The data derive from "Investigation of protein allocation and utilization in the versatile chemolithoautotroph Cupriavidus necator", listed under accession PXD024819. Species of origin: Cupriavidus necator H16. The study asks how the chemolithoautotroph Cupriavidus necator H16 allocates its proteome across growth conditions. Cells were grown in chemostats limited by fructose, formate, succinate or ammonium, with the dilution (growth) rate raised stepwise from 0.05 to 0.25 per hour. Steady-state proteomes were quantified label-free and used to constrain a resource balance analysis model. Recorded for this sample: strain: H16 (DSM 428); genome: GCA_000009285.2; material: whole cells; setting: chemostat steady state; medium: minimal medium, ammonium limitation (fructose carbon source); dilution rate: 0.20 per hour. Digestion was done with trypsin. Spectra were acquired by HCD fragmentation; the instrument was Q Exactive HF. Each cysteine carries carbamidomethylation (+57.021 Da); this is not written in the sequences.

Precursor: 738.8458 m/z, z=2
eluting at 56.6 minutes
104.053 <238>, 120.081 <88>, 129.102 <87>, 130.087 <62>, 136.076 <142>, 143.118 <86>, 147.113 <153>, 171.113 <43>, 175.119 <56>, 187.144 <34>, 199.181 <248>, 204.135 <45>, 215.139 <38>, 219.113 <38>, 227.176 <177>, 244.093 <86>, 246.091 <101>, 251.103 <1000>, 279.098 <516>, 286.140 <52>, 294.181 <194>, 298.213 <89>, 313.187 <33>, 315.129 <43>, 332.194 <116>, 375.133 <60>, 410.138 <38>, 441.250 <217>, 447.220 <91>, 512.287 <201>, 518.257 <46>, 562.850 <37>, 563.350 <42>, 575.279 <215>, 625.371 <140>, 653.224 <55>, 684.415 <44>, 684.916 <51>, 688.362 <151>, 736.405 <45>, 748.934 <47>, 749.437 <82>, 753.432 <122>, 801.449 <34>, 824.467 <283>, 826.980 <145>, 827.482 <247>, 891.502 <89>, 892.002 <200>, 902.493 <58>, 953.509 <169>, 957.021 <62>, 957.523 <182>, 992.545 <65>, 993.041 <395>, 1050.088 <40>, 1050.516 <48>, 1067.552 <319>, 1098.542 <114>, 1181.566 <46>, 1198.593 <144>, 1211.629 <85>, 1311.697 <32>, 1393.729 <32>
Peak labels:
* 147.113 = y1
* 294.181 = y2
* 441.250 = y3
* 512.287 = y4
* 625.371 = y5
* 753.432 = y6
* 824.467 = y7
* 953.509 = y8
* 1067.552 = y9
* 1198.593 = y10
* 279.098 = b2
* 410.138 = b3
* 653.224 = b5
* 129.102 = y1-H2O
* 130.087 = y1-NH3
* 736.405 = y6-NH3
* 1050.516 = y9-NH3
* 1181.566 = y10-NH3
* 251.103 = a2
* 219.113 = int AF
* 244.093 = int NE
* 246.091 = int MN
* 313.187 = int AQL
* 315.129 = int NEA
* 375.133 = int MNE
* 104.053 = imm. M
* 120.081 = imm. F
* 136.076 = imm. Y
Candidate peptides:
1. DYMNEAQLAFFK (prob. 99%)
Modified residues: none; Chemical formula: C68H97N15O20S; Monoisotopic mass: 1475.6755 Da; Measured neutral mass: 1475.677 Da